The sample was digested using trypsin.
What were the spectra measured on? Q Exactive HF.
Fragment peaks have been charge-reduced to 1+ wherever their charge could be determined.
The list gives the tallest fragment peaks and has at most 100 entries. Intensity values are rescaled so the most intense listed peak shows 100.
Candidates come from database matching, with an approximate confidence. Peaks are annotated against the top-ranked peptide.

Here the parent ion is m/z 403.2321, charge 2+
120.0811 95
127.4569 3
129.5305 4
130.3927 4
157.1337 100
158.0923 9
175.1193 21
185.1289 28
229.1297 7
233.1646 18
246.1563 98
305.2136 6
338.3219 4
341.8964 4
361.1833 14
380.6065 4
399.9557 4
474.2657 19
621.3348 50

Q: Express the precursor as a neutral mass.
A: 804.450 Da, i.e. (m/z − 1.00728) × 2.

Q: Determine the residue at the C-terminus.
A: R = arginine.

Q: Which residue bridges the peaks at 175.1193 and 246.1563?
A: The match is alanine (A): gap 71.0370, residue mass 71.0371.

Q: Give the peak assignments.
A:
mz,ion
120.08,imm(F)
157.13,a2
158.09,y1-NH3
175.12,y1
185.13,b2
229.13,y2-NH3
246.16,y2
361.18,y3
474.27,y4
621.33,y5

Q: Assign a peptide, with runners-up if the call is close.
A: ALFLDAR (0.99)